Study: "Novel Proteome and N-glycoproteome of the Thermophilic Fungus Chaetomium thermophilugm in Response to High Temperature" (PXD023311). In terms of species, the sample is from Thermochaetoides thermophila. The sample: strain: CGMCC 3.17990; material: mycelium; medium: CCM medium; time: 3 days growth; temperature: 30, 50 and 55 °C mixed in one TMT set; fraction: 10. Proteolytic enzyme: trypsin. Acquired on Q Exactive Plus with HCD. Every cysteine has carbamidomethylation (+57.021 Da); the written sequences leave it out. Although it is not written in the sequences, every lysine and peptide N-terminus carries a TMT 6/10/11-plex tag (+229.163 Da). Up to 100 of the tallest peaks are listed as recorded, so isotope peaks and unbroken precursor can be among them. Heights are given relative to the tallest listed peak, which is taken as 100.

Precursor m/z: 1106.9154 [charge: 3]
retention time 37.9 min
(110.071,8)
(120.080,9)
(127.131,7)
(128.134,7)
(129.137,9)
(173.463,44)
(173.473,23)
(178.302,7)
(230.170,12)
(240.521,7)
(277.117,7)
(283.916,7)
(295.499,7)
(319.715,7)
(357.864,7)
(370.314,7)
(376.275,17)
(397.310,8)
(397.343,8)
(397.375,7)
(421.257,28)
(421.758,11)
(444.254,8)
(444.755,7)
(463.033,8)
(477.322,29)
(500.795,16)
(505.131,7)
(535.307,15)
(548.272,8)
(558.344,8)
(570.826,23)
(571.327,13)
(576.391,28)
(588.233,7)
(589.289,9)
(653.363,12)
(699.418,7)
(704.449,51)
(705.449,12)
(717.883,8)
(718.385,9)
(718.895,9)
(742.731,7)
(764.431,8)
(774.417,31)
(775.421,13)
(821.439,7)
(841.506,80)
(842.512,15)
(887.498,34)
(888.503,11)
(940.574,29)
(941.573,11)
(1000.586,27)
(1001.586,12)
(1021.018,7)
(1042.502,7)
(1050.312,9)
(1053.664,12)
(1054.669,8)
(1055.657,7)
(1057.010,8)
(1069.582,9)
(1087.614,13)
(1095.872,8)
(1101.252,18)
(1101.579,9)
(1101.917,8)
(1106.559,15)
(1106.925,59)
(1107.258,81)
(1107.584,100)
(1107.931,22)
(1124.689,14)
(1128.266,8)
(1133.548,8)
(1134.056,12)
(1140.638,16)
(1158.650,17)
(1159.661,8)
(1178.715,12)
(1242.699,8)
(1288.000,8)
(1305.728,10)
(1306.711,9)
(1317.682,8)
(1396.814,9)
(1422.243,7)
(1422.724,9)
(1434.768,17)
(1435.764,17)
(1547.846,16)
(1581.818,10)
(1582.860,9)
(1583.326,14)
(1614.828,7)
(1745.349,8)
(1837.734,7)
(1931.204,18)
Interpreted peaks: 110.071 = H immonium, 120.080 = F immonium, 127.131 = reporter ion, 128.134 = reporter ion, 129.137 = reporter ion, 230.170 = cleaved tag, 277.117 = int FE, 376.275 = y1, 421.257 = y5++, 421.758 = y5++ 13C, 477.322 = y2, 558.344 = b3, 576.391 = y3, 704.449 = y4, 705.449 = y4 13C, 774.417 = b5, 775.421 = b5 13C, 841.506 = y5, 842.512 = y5 13C, 887.498 = b6, 888.503 = b6 13C, 940.574 = y6, 941.573 = y6 13C, 1000.586 = b7, 1001.586 = b7 13C, 1053.664 = y7, 1054.669 = y7 13C, 1087.614 = b8, 1101.252 = p-NH3+++, 1101.579 = p-NH3+++ 13C, 1101.917 = p-NH3+++ 13C2, 1106.925 = p+++, 1107.258 = p+++ 13C, 1107.584 = p+++ 13C2, 1124.689 = y8, 1140.638 = b9-H2O, 1158.650 = b9, 1159.661 = b9 13C, 1305.728 = b10, 1396.814 = y11, 1434.768 = b11, 1435.764 = b11 13C, 1547.846 = b12
Suggested sequence: SQLSEILSAFELMDEGSQALVHQVTK (good)
Matched intensity: 62%
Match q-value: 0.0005
Source protein: D-2-hydroxyglutarate dehydrogenase, mitochondrial (CTHT_0069840, G0SHF5)
Neutral mass: 3317.724 Da